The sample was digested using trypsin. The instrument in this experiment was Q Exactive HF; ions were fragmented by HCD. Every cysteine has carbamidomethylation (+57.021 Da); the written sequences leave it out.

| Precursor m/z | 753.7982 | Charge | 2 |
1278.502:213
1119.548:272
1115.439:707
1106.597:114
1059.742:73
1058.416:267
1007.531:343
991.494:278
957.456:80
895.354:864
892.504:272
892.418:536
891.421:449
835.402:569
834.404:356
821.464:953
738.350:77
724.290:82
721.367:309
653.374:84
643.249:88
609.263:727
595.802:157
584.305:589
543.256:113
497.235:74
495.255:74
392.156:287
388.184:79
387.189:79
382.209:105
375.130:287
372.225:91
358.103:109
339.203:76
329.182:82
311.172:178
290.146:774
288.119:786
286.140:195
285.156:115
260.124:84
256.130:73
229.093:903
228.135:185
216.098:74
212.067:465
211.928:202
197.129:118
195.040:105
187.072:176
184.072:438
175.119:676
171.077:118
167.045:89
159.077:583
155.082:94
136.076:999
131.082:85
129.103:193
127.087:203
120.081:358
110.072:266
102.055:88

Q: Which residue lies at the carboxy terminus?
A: That is arginine (R).

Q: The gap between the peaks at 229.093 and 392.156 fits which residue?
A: A difference of 163.063 is observed; it matches tyrosine (Y), residue mass 163.063.

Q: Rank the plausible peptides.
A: NNYGYGNDGFDDR, firm, 99%

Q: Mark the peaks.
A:
- imm F, 120.081
- imm Y, 136.076
- y1, 175.119
- b2-NH3, 212.067
- b2, 229.093
- y2, 290.146
- b3-NH3, 375.130
- b3, 392.156
- y5, 609.263
- y6, 724.290
- y8, 895.354
- y9, 1058.416
- y10, 1115.439
- y11, 1278.502

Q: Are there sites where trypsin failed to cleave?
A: No missed cleavages.

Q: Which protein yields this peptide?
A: Heterogeneous nuclear ribonucleoprotein H3 (HNRNPH3, P31942), residues 157 to 169.